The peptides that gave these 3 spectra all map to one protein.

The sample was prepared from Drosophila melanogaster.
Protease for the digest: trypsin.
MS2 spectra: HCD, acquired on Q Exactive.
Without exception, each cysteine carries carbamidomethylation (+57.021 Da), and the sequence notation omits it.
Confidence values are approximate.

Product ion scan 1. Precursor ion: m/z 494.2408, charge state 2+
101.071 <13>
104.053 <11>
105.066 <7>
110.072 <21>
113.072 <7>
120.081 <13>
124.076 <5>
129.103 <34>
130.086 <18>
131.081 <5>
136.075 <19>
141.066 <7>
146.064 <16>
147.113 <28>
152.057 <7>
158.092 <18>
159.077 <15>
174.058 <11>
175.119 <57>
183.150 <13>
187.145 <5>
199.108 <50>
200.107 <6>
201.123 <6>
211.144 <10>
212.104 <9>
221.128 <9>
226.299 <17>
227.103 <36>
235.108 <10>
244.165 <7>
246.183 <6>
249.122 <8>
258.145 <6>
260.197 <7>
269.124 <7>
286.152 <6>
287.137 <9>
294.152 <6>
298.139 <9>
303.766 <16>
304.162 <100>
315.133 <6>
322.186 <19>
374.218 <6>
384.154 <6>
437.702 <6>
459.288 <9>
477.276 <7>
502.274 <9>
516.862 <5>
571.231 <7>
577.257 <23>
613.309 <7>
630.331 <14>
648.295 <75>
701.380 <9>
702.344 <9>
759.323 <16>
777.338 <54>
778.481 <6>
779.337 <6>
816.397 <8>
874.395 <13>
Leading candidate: LPEAGTDER - very high
Peak identities: GT-CO internal = 131.081 | GT-H2O internal = 141.066 | y1-NH3 = 158.092 | GT internal = 159.077 | y1 = 175.119 | a2 = 183.150 | PE-CO internal = 199.108 | b2 = 211.144 | PE internal = 227.103 | y2-H2O = 286.152 | y2-NH3 = 287.137 | PEA internal = 298.139 | y2 = 304.162 | y8(2+) = 437.702 | y5 = 577.257 | y6 = 648.295 | y7-H2O = 759.323 | y7 = 777.338 | y8 = 874.395

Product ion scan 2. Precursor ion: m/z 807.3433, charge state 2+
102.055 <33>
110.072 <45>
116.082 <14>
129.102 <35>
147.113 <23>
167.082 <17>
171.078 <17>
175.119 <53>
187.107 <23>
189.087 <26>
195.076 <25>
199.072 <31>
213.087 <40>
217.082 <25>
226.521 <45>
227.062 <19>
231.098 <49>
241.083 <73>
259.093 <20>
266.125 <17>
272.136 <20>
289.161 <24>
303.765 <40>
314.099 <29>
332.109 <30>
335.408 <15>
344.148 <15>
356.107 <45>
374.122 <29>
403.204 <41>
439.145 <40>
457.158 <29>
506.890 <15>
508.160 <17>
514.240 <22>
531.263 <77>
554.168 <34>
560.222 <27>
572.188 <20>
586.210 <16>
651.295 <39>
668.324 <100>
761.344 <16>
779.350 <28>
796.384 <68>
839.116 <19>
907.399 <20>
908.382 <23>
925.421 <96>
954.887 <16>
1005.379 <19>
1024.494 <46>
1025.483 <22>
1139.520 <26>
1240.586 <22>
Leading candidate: EEDTDVEQHQNNR - very high
Peak identities: a1 = 102.055 | Imm-H = 110.072 | y1 = 175.119 | DT-CO internal = 189.087 | DT-H2O internal = 199.072 | DT internal = 217.082 | a2 = 231.098 | b2-H2O = 241.083 | b2 = 259.093 | QH internal = 266.125 | y2-NH3 = 272.136 | y2 = 289.161 | DTD-H2O internal = 314.099 | DTD internal = 332.109 | DVE internal = 344.148 | b3-H2O = 356.107 | b3 = 374.122 | y3 = 403.204 | b4-H2O = 457.158 | y4-NH3 = 514.240 | y4 = 531.263 | b5-H2O = 572.188 | y5-NH3 = 651.295 | y5 = 668.324 | y6-NH3 = 779.350 | y6 = 796.384 | y7 = 925.421 | y8 = 1024.494 | y9 = 1139.520 | y10 = 1240.586

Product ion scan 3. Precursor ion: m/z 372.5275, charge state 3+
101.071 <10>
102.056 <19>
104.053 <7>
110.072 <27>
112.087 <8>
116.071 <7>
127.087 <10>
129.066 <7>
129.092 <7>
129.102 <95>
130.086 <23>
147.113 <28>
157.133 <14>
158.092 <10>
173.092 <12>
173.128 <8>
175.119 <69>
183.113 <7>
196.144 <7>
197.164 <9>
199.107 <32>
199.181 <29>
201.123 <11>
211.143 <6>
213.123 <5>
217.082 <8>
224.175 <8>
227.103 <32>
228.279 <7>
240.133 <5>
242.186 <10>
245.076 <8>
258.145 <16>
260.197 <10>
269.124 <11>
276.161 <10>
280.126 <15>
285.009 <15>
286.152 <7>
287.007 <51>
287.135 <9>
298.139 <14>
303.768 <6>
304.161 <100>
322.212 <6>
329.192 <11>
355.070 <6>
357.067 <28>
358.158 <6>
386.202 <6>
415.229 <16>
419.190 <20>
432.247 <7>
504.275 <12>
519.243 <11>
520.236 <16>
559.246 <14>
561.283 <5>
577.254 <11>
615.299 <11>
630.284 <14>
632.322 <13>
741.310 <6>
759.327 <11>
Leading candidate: KLPEAGTDER - very high
Peak identities: Imm-E = 102.056 | Imm-R-NH3 = 112.087 | y1-NH3 = 158.092 | y1 = 175.119 | b2-H2O = 224.175 | b2 = 242.186 | y5-H2O(2+) = 280.126 | y2-H2O = 286.152 | y2-NH3 = 287.135 | PEA internal = 298.139 | y2 = 304.161 | b3-NH3 = 322.212 | y3 = 419.190 | y4 = 520.236 | y5-H2O = 559.246 | y5 = 577.254 | y6-H2O = 630.284 | y7-H2O = 759.327

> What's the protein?
LD30155p (lost, Q9VN21).

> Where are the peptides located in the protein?
EEDTDVEQHQNNR (282-294), KLPEAGTDER (364-373), LPEAGTDER (365-373).

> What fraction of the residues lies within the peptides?
The protein has 545 residues and they cover 23 of them (4%).